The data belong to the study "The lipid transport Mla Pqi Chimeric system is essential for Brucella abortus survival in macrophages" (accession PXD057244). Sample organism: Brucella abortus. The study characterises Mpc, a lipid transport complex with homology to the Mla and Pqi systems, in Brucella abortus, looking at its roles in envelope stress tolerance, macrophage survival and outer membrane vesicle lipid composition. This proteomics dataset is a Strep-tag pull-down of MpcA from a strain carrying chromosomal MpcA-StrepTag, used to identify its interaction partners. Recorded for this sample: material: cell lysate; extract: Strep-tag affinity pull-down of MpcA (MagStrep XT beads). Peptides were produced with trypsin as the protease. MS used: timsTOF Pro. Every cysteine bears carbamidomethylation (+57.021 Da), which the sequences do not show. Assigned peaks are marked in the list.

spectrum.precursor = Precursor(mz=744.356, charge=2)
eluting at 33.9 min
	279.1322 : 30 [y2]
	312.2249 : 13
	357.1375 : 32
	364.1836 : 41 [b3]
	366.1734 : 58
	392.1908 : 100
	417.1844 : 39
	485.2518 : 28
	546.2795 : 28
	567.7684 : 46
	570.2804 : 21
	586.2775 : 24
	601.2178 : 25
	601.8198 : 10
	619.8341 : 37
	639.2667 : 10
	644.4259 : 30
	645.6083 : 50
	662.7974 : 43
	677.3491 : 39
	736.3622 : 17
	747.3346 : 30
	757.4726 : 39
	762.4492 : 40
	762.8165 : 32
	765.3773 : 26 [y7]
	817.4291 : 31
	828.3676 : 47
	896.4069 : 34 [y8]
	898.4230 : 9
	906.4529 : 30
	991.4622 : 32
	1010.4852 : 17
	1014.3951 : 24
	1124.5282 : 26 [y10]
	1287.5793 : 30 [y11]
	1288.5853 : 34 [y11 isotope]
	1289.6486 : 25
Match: TVYVEMGKVDSPY - 90%
Modified residues: none | Backbone bonds with an ion: 5 of 12 | Protein match: Betaine aldehyde dehydrogenase (betB, Q57EI0) | Residues: 475-487 | Precursor neutral mass: 1486.697 Da | Order not shown by the fragments: T1-V2, V4-E5, G7-S11, P12-Y13